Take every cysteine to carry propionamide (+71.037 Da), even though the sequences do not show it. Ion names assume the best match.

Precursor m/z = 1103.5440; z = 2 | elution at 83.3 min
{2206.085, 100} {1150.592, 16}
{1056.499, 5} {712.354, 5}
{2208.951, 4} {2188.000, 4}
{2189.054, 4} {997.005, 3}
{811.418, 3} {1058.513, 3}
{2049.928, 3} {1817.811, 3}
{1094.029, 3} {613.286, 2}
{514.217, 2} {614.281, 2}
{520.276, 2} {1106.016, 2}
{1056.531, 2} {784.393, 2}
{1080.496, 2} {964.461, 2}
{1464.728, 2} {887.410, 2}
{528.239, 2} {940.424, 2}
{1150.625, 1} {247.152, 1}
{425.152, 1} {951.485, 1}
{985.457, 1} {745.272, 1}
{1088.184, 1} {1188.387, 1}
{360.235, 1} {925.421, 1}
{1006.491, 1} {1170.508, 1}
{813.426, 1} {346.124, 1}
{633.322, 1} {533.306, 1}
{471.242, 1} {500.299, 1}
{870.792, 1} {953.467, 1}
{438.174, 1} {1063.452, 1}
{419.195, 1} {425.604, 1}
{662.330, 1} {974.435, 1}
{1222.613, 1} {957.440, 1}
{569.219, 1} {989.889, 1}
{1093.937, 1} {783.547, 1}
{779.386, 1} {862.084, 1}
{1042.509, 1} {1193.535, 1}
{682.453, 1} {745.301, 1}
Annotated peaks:
- 2206.085: precursor
- 1150.592: y10
- 1056.499: b10
- 712.354: b7
- 811.418: b8
- 613.286: b6
- 784.393: y6
- 985.457: b9
Candidates, best first: {"VPADTEVVCAPPTAYIDFAR": "high"}
Monoisotopic mass: 2205.0776 Da; Mass error: -1.9 ppm; Backbone bonds with an ion: 6 of 19; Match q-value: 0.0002; Neutral mass: 2205.073 Da; Order not fixed by the main ion series: V1-E6, P11-A14, Y15-R20

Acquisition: The sample was sourced from Homo sapiens. Sample conditions: material: cerebral cortex; clinical group: Alzheimer disease; extract: sarkosyl-insoluble fraction. Cleavage enzyme: trypsin. The instrument in this experiment was timsTOF Pro.